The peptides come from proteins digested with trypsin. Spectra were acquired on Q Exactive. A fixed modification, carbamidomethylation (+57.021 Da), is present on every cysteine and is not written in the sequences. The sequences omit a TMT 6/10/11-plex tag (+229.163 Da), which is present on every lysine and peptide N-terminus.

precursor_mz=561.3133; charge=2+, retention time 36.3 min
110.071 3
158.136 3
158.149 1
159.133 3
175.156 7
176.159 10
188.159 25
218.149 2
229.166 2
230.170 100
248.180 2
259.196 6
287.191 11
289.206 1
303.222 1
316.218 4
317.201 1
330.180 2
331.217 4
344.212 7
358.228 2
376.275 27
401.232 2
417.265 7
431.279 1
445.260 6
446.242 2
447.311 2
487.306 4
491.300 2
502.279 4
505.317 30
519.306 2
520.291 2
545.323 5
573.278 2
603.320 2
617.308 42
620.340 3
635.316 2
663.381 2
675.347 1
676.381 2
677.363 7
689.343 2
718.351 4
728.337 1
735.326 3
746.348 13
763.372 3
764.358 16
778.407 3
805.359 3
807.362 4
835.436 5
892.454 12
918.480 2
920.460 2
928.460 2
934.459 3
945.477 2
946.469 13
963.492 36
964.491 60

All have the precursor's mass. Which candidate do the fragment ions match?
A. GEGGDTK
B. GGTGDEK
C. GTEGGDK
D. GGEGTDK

Answer: B
Matched b and y ions: 4 for A, 12 for B, 5 for C and 7 for D.

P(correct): 99%
Peak identities: 376.275: y1, 505.317: y2, 620.340: y3, 677.363: y4, 778.407: y5, 835.436: y6, 287.191: b1, 344.212: b2, 445.260: b3, 502.279: b4, 617.308: b5, 746.348: b6, 487.306: y2-H2O, 603.320: y3-NH3, 330.180: y4-H2O²⁺, 728.337: b6-H2O, 259.196: a1, 316.218: a2, 417.265: a3, 718.351: a6, 230.170: cleaved tag